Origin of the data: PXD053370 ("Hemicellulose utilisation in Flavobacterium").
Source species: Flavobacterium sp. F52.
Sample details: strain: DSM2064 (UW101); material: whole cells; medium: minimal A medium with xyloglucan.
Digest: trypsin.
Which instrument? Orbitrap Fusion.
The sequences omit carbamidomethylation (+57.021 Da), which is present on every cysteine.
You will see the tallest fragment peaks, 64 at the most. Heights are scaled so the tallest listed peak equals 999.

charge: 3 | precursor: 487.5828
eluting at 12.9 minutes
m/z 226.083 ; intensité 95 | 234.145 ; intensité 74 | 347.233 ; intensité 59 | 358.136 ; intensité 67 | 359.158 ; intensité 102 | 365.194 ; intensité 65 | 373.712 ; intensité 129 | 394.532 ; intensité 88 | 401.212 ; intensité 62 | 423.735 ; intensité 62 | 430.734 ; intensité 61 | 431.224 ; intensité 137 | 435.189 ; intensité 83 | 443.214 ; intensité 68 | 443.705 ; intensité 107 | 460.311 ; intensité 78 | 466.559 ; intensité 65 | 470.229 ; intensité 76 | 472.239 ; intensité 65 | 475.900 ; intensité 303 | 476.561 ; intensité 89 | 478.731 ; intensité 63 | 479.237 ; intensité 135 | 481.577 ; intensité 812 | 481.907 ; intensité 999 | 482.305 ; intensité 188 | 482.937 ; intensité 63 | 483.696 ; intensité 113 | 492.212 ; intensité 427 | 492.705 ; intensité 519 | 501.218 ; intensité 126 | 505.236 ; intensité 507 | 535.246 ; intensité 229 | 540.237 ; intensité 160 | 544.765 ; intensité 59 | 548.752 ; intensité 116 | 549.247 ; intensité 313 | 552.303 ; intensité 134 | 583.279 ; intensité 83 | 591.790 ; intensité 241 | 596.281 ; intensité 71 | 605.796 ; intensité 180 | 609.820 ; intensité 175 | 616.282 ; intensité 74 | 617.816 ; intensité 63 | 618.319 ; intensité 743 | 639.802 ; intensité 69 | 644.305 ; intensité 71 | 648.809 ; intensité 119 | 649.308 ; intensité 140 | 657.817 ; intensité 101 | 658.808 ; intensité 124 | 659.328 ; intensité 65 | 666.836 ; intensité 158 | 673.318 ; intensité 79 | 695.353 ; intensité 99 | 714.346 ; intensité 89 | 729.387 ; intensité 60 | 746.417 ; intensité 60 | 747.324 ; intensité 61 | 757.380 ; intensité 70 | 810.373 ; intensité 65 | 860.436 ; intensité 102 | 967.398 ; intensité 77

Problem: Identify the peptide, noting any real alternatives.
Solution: QNDKERDDLLSK (0.99)

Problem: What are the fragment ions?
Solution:
b2-NH3+	226.083
y2+	234.145
y3+	347.233
b3+	358.136
y7++	423.735
b7-NH3++	435.189
b7++	443.705
y4+	460.311
precursor-H2O+++	481.577
precursor-NH3+++	481.907
b8-H2O++	492.212
b8-NH3++	492.705
b8++	501.218
b9-H2O++	548.752
b9-NH3++	549.247
y9++	552.303
b10-NH3++	605.796
y10++	609.820
b11-H2O++	648.809
b11-NH3++	649.308
b11++	657.817
y11++	666.836

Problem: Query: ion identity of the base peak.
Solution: m/z 481.907: precursor-NH3+++, the whole peptide after loss of ammonia.